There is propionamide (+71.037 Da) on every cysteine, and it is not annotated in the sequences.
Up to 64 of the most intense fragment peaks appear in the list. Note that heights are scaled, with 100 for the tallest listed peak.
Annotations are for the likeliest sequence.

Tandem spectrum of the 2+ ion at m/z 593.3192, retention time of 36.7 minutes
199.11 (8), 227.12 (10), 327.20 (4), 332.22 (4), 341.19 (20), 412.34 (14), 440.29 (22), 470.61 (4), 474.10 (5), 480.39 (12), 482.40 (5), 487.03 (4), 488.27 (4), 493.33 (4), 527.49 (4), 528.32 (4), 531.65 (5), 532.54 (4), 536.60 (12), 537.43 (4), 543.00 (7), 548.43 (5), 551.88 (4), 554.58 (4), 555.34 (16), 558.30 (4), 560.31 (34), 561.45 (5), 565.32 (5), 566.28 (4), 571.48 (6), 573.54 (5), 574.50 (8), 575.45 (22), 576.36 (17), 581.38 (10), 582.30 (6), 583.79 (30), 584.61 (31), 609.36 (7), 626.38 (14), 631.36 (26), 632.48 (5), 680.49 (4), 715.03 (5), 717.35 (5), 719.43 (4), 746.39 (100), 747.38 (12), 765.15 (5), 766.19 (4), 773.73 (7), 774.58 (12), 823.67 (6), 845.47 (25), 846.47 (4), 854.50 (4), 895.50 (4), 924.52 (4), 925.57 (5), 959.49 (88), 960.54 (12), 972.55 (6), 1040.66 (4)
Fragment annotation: y3 +ANK (332.22); y5 +PM (560.31); y6 +A (631.36); y7 +D (746.39); y8 +V (845.47); y9 +N (959.49); y9++ (480.39); b2 +IL (227.12); b3 +N (341.19); b4 +V (440.29); b5 +D (555.34); b6 +A (626.38); b8 +PM (854.50); b9 +A (925.57); b6-NH3 (609.36); a2 (199.11); a4 (412.34); precursor-H2O++ (584.61); y5 isotope (561.45); y6 isotope (632.48); y7 isotope (747.38); y8 isotope (846.47); y9 isotope (960.54)
Assignment: ILNVDAPMANK
Confidence in the match: 99%
Molecular formula: C51H88N14O16S; Observed mass: 1184.624 Da; Order taken from the database: P7-M8, N10-K11

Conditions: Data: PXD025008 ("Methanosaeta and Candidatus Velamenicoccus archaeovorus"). The sample: run type: fraction series; organism: Methanosaeta and Candidatus Velamenicoccus archaeovorus (enrichment culture); material: cells; medium: methanogenic medium with limonene as carbon source; extract: 10 000 S pellet (10kS cells); fraction: gel slice 04. Enzyme: trypsin. Fragmentation: CID; instrument: LTQ Orbitrap Velos. MS2 resolution: low (0.5 m/z tolerance).